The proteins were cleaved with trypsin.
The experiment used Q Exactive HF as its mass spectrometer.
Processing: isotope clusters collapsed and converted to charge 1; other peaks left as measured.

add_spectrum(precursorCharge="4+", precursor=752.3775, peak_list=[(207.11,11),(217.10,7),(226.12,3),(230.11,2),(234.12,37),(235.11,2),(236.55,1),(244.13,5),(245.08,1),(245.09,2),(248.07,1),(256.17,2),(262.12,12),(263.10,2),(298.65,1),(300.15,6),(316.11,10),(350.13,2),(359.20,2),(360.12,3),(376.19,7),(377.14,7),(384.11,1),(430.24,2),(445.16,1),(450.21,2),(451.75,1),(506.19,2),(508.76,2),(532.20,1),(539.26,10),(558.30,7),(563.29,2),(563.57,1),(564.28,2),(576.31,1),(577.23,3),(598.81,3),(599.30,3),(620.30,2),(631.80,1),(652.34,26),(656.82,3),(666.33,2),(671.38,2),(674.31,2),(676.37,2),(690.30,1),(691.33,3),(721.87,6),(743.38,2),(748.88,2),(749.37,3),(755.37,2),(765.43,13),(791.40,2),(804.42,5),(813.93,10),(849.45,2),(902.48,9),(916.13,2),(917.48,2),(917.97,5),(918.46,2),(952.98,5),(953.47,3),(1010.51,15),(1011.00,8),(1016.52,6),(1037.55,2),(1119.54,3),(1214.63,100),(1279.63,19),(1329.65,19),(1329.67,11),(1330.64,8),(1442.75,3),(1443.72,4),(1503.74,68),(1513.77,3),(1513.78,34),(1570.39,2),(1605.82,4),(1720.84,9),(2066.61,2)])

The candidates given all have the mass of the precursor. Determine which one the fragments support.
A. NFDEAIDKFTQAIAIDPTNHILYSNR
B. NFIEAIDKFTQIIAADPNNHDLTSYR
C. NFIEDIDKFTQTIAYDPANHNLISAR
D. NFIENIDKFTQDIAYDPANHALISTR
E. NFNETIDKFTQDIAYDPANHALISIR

Answer: A, NFDEAIDKFTQAIAIDPTNHILYSNR. The b and y ions that match come to 21 for A, 2 for B, 2 for C, 1 for D and 1 for E.

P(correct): 99%
Ions assigned: y3 at 376.19, y4 at 539.26, y5 at 652.34, y6 at 765.43, y7 at 902.48, y7^2 at 451.75, y8 at 1016.52, y8^2 at 508.76, y10 at 1214.63, y11 at 1329.65, y12 at 1442.75, y12^2 at 721.87, y13 at 1513.78, y14^2 at 813.93, y15^2 at 849.45, y18^2 at 1037.55, b2 at 262.12, b3 at 377.14, b4 at 506.19, b5 at 577.23, b6 at 690.30, y10-18^2 at 598.81, y10-17^2 at 599.30, y11-17^2 at 656.82, y13-17^2 at 748.88, b2-17 at 245.09, b3-17 at 360.12, a2 at 234.12, p^2 at 1503.74, int TQ at 230.11, int FD-28 at 235.11, int DK at 244.13, int DE at 245.08, int FD at 263.10, int AID at 300.15, int DEA at 316.11, int PTNH at 450.21, int PTNHI at 563.29, int PTNHIL at 676.37